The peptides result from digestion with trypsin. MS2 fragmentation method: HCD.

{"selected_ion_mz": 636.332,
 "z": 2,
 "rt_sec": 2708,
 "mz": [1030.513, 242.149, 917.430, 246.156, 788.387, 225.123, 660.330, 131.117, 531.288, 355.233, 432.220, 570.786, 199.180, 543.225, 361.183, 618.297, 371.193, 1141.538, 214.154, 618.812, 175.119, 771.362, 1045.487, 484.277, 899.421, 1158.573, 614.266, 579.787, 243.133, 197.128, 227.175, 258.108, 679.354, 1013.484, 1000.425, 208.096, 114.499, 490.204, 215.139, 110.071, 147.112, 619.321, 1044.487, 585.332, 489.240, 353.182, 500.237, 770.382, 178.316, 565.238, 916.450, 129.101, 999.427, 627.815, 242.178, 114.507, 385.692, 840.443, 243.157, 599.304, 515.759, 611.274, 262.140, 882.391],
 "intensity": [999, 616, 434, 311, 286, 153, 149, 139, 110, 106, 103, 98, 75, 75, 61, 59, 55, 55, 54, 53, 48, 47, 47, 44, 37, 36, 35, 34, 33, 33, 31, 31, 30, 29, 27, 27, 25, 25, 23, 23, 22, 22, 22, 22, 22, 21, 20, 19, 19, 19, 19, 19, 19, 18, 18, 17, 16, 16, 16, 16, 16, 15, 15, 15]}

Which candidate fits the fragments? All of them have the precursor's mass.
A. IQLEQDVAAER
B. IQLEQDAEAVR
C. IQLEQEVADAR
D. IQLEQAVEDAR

Option C: IQLEQEVADAR. Looking at matched b and y ions, we get 11 for A, 11 for B, 16 for C and 13 for D.

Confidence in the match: very strong, 99%
Peak identities: 1030.51 y9, 242.15 b2, 917.43 y8, 246.16 y2, 788.39 y7, 225.12 b2-NH3, 660.33 y6, 531.29 y5, 355.23 b3, 432.22 y4, 570.79 y10-H2O^2+, 361.18 y3, 371.19 internal-QLE, 1141.54 y10-NH3, 214.15 a2, 175.12 y1, 771.36 y7-NH3, 484.28 b4, 899.42 y8-H2O, 1158.57 y10, 579.79 y10^2+, 243.13 internal-LE, 258.11 internal-EQ, 1013.48 y9-NH3, 215.14 internal-LE-CO, 353.18 internal-QLE-H2O, 500.24 internal-LEQE, 770.38 y7-H2O, 627.82 p-NH3^2+, 385.69 y7-H2O^2+, 840.44 b7, 515.76 y9^2+